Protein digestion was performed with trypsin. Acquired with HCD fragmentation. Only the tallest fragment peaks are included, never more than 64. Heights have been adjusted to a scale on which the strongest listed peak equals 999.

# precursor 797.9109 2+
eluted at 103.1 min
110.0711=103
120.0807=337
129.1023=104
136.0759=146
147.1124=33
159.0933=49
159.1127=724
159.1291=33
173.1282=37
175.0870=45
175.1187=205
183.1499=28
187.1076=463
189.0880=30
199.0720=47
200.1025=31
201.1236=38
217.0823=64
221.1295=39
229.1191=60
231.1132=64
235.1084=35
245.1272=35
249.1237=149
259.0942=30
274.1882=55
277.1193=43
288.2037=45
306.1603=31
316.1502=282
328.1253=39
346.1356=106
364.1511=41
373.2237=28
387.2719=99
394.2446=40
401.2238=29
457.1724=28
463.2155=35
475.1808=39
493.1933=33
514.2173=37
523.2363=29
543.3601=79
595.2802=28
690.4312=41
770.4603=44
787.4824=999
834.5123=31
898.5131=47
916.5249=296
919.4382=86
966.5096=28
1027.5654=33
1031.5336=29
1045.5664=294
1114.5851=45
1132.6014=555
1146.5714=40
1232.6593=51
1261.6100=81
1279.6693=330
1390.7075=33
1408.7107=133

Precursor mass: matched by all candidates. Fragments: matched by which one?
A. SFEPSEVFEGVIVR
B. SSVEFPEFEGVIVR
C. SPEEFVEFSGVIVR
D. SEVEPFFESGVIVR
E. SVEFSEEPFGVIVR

Candidate E, SVEFSEEPFGVIVR.

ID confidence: near certain, 99%
Peak annotations:
  787.4824 y(7)
  159.1127 a(2)
  1132.6014 y(10)
  187.1076 b(2)
  120.0807 imm. F
  1279.6693 y(11)
  916.5249 y(8)
  1045.5664 y(9)
  316.1502 b(3)
  175.1187 y(1)
  249.1237 int. EF-CO
  1408.7107 y(12)
  387.2719 y(3)
  543.3601 y(5)
  217.0823 int. SE
  229.1191 int. VE
  274.1882 y(2)
  199.0720 int. SE-H2O
  898.5131 y(8)-H2O
  1114.5851 y(10)-H2O
  770.4603 y(7)-NH3
  277.1193 int. EF
  364.1511 int. EFS
  690.4312 y(6)
  394.2446 y(7)++
  201.1236 int. VE-CO
  235.1084 int. FS
  245.1272 int. PF
  463.2155 b(4)
  1027.5654 y(9)-H2O
  493.1933 int. EFSE
  1390.7075 y(12)-H2O
  259.0942 int. EE
  189.0880 int. SE-CO